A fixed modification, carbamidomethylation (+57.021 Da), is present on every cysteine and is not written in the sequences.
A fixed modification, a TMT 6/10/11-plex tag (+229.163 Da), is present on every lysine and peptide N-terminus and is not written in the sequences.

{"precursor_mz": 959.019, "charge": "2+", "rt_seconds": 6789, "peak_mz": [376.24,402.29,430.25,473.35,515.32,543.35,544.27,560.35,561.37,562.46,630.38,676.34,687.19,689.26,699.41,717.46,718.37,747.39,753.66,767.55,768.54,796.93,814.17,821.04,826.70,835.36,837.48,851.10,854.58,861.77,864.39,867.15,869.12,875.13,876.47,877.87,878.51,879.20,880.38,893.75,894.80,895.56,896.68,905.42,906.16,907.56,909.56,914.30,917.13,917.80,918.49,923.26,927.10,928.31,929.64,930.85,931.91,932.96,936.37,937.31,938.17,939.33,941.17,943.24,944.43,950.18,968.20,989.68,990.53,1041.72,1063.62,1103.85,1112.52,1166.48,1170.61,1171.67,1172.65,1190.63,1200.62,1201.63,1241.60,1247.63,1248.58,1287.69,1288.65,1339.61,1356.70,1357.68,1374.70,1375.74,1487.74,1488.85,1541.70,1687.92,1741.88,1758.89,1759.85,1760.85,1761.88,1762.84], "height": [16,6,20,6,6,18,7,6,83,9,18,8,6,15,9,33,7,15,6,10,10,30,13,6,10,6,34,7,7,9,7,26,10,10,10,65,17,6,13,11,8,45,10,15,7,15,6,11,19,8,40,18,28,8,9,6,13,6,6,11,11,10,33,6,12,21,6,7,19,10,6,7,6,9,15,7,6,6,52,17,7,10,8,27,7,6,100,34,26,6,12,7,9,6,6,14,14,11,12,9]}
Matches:
1. AELSSPLNEADGQK (high)
Chemical formula: C76[13C]8H139N19[15N]2O29
Matched intensity: 43%
Backbone bonds with an ion: 10 of 13
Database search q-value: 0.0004
Species: Mus musculus
Annotation:
| m/z | ion |
|---|---|
| 376.24 | y1 |
| 402.29 | a2 |
| 430.25 | b2 |
| 515.32 | a3 |
| 543.35 | b3 |
| 561.37 | y3 |
| 562.46 | y3 13C |
| 630.38 | b4 |
| 676.34 | y4 |
| 699.41 | b5-H2O |
| 717.46 | b5 |
| 718.37 | b5 13C |
| 747.39 | y5 |
| 876.47 | y6 |
| 909.56 | b7-H2O |
| 950.18 | prec-H2O^2 |
| 990.53 | y7 |
| 1041.72 | b8 |
| 1170.61 | b9 |
| 1171.67 | b9 13C |
| 1200.62 | y9 |
| 1201.63 | y9 13C |
| 1241.60 | b10 |
| 1287.69 | y10 |
| 1288.65 | y10 13C |
| 1339.61 | b11-NH3 |
| 1356.70 | b11 |
| 1357.68 | b11 13C |
| 1374.70 | y11 |
| 1375.74 | y11 13C |
| 1487.74 | y12 |
| 1488.85 | y12 13C |
| 1541.70 | b13 |

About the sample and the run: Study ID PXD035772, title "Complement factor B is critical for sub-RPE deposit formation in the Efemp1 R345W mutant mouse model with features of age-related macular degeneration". The sample was sourced from Mus musculus. Proteolytic enzyme: trypsin. Mass spectrometer: Orbitrap Fusion Lumos. Fragmentation method: CID. Fragment m/z values are accurate only to about 0.5.